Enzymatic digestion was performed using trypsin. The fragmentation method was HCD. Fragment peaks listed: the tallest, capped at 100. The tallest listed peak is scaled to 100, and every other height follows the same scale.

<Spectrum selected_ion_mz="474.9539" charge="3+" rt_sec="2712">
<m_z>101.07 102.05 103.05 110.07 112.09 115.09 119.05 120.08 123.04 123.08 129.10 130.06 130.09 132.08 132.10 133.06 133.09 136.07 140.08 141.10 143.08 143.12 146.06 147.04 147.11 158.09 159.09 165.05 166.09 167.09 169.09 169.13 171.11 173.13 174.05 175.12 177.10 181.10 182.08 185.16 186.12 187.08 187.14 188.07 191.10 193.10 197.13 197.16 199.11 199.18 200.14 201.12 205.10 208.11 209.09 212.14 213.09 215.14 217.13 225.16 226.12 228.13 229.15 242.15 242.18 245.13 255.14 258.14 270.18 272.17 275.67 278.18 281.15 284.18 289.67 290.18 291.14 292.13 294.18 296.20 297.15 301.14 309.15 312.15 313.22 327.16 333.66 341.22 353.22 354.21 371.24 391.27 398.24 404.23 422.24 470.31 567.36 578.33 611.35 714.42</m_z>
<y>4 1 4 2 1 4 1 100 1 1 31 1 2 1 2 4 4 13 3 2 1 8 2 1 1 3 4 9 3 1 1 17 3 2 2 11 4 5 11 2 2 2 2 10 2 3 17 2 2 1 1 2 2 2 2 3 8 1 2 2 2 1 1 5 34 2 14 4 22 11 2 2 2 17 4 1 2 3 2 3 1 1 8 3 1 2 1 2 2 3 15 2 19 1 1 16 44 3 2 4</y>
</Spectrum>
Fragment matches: 101.07 is imm Q | 112.09 is imm R-17 | 120.08 is imm F | 129.10 is a1 | 158.09 is y1-17 | 169.13 is int(PV-28) | 171.11 is int(PT-28) | 175.12 is y1 | 181.10 is int(PT-18) | 186.12 is y3(2+) | 187.14 is int(TI-28) | 197.13 is int(PV) | 199.11 is int(PT) | 215.14 is int(TI) | 217.13 is int(FP-28) | 226.12 is int(QP) | 242.15 is int(LQ) | 242.18 is a2 | 245.13 is int(FP) | 255.14 is y2-17 | 270.18 is b2 | 272.17 is y2 | 275.67 is y5-17(2+) | 284.18 is y5(2+) | 296.20 is int(PVV) | 309.15 is int(QPT-18) | 327.16 is int(QPT) | 354.21 is y3-17 | 371.24 is y3 | 398.24 is b3 | 470.31 is y4 | 567.36 is y5 | 578.33 is b5-18 | 714.42 is y6
Possible identities: {"[Carbamidomethyl]-VLQPTIFPVVPR": "medium, 70%"}